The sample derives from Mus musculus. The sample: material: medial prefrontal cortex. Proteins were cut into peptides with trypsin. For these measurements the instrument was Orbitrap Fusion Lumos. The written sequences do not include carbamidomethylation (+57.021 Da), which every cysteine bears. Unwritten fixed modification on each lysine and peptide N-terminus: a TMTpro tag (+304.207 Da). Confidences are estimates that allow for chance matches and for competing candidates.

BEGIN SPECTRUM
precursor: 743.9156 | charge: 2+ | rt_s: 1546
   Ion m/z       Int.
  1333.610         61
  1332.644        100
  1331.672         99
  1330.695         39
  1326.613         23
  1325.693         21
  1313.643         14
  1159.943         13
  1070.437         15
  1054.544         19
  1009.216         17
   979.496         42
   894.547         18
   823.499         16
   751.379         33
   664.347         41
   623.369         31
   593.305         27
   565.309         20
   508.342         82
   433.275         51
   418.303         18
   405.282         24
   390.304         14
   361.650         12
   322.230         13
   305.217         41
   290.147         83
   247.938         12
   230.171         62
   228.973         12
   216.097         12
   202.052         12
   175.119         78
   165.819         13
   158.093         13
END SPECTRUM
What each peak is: 305.217 (whole tag); 405.282 (a1); 433.275 (b1); 508.342 (y2); 565.309 (a2); 593.305 (b2); 623.369 (y3); 664.347 (b3); 751.379 (b4); 823.499 (y5); 979.496 (b6); 1054.544 (y7)
Peptide call: QCASLDGK, firm, 99%
Formula: C50[13C]14H109N13[15N]4O20S
Monoisotopic mass: 1485.8107 Da
Intensity explained: 35%
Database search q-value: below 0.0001
Order not fixed by the main ion series: G7-K8